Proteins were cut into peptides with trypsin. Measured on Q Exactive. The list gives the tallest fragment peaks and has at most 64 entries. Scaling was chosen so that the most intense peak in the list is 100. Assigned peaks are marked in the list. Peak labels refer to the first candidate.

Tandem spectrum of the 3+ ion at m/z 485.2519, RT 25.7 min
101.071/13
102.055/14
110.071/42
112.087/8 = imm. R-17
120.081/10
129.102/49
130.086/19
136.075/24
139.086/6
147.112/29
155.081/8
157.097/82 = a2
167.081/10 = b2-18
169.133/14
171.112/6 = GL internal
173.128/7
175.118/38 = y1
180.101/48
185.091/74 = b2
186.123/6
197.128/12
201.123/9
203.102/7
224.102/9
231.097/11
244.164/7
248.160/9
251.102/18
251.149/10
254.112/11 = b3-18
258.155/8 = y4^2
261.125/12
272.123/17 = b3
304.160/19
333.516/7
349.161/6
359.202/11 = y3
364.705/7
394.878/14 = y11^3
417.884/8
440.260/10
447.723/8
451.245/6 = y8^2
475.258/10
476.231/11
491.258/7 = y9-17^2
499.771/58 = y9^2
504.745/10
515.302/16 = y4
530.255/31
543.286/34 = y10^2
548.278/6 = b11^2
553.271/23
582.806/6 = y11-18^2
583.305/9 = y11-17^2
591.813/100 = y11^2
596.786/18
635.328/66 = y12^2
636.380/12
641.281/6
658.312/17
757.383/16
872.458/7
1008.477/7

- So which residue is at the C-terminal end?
  Arginine, written R.

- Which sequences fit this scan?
  1) SPSPSPTGLDRPSR, probability 99%